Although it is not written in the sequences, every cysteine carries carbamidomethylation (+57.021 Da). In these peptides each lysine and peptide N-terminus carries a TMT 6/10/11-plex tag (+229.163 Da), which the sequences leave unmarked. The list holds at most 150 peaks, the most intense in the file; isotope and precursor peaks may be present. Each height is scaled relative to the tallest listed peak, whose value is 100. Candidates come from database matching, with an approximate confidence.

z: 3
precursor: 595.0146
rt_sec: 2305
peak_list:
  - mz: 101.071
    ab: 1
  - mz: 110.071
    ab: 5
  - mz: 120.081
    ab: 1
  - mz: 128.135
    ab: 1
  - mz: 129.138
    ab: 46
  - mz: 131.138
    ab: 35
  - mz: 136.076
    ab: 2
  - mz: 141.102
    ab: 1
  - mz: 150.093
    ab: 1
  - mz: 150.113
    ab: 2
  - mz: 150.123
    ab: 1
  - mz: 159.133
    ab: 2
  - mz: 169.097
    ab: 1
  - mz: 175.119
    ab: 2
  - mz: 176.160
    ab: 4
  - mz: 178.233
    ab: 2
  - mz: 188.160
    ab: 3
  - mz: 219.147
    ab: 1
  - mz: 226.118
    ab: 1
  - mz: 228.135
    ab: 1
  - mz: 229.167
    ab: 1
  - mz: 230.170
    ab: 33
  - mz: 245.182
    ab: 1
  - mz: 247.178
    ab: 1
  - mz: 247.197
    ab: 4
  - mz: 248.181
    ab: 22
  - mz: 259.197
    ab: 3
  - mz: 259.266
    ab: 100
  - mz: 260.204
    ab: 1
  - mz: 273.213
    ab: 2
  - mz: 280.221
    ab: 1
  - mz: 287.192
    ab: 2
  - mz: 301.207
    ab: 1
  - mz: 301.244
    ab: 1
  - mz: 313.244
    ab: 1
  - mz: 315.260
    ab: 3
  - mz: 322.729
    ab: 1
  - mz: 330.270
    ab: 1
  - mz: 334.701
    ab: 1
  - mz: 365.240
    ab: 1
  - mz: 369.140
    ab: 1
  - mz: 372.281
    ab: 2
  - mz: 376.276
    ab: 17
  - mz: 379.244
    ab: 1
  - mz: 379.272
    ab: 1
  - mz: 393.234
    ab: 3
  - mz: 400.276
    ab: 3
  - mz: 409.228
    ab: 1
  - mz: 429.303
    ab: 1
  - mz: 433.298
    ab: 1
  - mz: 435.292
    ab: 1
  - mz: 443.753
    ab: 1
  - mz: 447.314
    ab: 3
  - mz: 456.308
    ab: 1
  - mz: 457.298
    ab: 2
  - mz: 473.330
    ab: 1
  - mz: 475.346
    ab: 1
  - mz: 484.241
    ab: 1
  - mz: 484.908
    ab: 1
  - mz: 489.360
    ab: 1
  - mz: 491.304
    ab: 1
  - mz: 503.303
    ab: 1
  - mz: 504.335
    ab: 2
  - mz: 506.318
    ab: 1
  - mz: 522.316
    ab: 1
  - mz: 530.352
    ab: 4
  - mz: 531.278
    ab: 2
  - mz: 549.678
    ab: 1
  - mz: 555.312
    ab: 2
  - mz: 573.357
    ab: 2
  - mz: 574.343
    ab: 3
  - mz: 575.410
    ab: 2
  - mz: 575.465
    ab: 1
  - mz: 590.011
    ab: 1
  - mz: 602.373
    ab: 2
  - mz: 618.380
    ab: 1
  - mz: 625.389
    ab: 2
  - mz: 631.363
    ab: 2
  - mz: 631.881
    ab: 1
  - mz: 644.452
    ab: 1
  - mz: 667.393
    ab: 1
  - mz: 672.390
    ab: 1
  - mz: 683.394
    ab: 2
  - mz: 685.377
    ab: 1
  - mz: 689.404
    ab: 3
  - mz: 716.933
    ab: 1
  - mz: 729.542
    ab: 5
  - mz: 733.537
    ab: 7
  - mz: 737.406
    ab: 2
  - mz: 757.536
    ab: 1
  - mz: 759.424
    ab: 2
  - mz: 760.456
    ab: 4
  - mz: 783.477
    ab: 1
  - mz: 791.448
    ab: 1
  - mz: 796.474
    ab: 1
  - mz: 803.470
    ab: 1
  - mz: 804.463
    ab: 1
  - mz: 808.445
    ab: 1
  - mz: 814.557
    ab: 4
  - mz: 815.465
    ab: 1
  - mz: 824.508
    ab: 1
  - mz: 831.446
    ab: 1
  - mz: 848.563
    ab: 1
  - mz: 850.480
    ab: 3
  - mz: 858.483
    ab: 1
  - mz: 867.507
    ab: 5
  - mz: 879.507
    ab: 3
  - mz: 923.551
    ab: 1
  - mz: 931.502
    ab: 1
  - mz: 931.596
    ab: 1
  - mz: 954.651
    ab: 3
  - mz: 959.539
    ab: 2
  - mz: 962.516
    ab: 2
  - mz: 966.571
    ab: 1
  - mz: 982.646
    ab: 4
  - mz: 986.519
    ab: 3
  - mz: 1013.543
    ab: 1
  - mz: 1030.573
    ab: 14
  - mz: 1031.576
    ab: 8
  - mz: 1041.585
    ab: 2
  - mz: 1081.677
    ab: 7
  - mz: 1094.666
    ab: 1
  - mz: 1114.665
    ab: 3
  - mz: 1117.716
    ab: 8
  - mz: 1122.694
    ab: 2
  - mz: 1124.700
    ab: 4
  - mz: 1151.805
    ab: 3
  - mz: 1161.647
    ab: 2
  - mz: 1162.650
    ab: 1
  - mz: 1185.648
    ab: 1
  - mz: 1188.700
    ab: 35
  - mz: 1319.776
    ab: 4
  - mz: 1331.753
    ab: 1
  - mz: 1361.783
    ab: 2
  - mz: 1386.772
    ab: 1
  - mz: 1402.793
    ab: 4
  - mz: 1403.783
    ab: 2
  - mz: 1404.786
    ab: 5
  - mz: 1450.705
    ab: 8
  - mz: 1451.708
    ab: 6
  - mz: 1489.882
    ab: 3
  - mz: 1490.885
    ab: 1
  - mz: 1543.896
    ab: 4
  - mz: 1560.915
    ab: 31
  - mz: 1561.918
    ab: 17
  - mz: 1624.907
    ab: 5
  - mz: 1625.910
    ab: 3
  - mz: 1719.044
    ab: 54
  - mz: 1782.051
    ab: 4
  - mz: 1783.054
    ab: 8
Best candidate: KGIGPAYM[+15.9949]DK
Confidence: 90%
Other contenders: none in contention
Mods: oxidation on M8
Intensity explained: 24%
Cleavages seen: 8 of 9
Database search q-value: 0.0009
Taxon: Bacillus subtilis
Order not fixed by the main ion series: K1-G2
Marked peaks:
tag reporter	128.135
tag reporter	129.138
tag reporter	131.138
Imm-Y	136.076
tag ion	230.170
b_2^2	322.729
y_1	376.276
b_3^2	379.272
b_5^2	456.308
y_2	491.304
b_7^2	573.357
y_3-CH4SO	574.343
b_2	644.452
a_3	729.542
y_4-CH4SO	737.406
b_3	757.536
y_5-CH4SO	808.445
b_4	814.557
a_6	954.651
y_7-CH4SO	962.516
b_6	982.646

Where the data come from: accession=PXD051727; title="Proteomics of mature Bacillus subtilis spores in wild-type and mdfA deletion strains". Species sampled: Bacillus subtilis PY79. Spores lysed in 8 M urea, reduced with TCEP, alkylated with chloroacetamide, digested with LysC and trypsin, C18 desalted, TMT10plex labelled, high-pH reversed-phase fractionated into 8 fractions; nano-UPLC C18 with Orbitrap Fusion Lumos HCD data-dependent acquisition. Sample conditions: strain: PY79; material: mature spores; extract: high pH reversed-phase peptide fraction; fraction: 5. The digest was prepared with trypsin.